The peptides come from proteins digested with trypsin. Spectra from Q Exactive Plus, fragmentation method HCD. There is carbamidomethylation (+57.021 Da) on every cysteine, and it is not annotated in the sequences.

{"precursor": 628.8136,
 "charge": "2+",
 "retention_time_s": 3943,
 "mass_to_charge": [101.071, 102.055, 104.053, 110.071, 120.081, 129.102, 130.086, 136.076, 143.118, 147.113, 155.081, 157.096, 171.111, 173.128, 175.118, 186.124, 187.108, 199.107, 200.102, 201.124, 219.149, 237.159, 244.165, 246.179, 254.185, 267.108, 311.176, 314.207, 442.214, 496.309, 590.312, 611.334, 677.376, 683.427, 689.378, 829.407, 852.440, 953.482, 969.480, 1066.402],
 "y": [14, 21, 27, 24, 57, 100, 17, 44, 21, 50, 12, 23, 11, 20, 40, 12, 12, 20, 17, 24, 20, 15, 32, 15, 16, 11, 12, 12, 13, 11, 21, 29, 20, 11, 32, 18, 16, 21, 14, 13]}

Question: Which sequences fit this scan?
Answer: GVM[Oxidation]TYVSQEVK (prob. 99%)

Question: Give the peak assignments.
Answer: 101.071 immonium Q, 102.055 immonium E, 104.053 immonium M, 129.102 a2, 130.086 y1-NH3, 136.076 immonium Y, 147.113 y1, 157.096 b2, 246.179 y2, 590.312 y5, 689.378 y6, 852.440 y7, 953.482 y8

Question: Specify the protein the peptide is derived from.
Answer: Eukaryotic translation initiation factor 3 subunit A (Mp_4g02610, A0AAF6B5K3), residues 383 to 393 (not unique: other genes encoding it, 1).